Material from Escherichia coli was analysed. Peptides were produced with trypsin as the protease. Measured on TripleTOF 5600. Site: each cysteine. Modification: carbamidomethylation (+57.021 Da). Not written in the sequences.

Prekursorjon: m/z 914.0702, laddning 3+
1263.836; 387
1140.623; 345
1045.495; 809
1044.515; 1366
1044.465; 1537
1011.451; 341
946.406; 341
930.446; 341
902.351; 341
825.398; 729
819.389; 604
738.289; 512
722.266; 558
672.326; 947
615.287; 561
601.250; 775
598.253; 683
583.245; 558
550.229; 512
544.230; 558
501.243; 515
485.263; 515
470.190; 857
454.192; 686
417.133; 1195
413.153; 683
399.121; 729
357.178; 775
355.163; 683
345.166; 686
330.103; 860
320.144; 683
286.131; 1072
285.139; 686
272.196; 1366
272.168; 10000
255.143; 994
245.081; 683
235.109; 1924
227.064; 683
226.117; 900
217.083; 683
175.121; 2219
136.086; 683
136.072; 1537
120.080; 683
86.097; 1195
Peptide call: DEDGLAIDFEIEGEYPQFGNNDPR
Confidence in the match: 0.90
Alternatives: none found
PTMs: none | Elemental formula: C119H170N30O45 | Calculated monoisotopic mass: 2739.1936 Da | Bond coverage: 9 of 23 | Order not fixed by the main ion series: D1-E2, D3-G4, L5-A6, I7-Y15, P16-Q17, F18-G19, N21-D22
Peak labels: 175.12 = y1 +R | 272.17 = y2 +P | 501.24 = y4 +ND | 615.29 = y5 +N | 819.39 = y7 +FG | 1044.47 = y9 +PQ | 245.08 = b2 +DE | 417.13 = b4 +DG | 601.25 = b6 +LA | 255.14 = y2-NH3 | 598.25 = y5-NH3 | 227.06 = b2-H2O | 399.12 = b4-H2O | 583.25 = b6-H2O | 217.08 = a2 | 357.18 = int(DGLA) | 86.10 = Imm-L/I | 120.08 = Imm-F